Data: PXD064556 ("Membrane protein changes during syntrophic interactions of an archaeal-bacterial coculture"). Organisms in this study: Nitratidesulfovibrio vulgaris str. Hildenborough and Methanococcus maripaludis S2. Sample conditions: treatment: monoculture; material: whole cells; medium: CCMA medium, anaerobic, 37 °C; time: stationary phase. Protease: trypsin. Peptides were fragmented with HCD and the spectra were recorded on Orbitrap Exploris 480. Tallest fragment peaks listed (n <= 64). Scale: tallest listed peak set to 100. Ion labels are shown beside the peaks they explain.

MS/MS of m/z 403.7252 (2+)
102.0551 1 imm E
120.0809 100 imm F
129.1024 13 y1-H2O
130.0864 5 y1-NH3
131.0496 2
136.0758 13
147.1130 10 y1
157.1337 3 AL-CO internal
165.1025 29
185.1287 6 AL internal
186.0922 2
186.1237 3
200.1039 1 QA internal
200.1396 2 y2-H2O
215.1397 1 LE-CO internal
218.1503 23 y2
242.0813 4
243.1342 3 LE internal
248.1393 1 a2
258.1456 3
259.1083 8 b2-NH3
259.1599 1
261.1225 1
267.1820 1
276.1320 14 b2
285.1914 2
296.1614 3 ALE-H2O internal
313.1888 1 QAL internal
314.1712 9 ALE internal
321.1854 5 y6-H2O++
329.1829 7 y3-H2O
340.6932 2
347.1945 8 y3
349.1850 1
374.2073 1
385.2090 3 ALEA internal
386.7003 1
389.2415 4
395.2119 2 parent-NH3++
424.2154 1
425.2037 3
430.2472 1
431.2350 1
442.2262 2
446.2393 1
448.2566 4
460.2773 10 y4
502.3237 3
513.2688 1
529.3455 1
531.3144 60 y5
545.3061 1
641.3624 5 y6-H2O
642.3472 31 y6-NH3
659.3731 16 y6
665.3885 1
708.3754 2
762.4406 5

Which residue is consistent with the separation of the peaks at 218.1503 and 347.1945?
Observed difference: 129.0442. Matching residue: glutamate (E). Residue mass: 129.0426.

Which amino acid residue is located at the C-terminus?
Lysine (K)

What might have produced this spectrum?
FQALEAK
P(correct): 0.99

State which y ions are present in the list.
y1, y2, y3, y4, y5 and y6.

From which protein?
Small ribosomal subunit protein eS19 (rps19e, Q6M0W2, Methanococcus maripaludis), residues 101 to 107.

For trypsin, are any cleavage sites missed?
Missed cleavages: none.